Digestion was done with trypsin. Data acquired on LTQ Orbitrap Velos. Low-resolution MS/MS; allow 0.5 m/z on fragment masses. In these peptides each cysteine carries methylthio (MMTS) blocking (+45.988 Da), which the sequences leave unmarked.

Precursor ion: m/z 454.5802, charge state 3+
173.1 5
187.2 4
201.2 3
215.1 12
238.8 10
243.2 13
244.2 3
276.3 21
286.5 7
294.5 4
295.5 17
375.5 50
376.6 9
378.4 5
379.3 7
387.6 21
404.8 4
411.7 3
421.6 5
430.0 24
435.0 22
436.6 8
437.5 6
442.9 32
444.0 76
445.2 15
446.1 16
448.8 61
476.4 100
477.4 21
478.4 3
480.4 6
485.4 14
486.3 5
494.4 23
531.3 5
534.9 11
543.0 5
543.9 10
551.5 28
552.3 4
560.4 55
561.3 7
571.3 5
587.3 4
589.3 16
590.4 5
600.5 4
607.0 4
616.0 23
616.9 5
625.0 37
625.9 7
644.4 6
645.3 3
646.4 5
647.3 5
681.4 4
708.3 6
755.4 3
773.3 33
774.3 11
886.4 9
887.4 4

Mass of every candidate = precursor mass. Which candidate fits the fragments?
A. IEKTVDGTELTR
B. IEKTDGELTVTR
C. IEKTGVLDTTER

B

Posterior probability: 99%
Labelled peaks:
215.1,a2
238.8,y4++
243.2,b2
276.3,y2
295.5,y5++
375.5,y3
376.6,y3 M+1
387.6,b7++
435.0,b8-H2O++
444.0,b8++
446.1,y8++
448.8,p-H2O+++
476.4,y4
477.4,y4 M+1
485.4,b9-H2O++
494.4,b9++
534.9,b10-H2O++
543.9,b10++
551.5,y10-H2O++
560.4,y10++
587.3,b5
589.3,y5
590.4,y5 M+1
616.0,y11-H2O++
625.0,y11++
644.4,b6
645.3,b6 M+1
773.3,b7
774.3,b7 M+1
886.4,b8
887.4,b8 M+1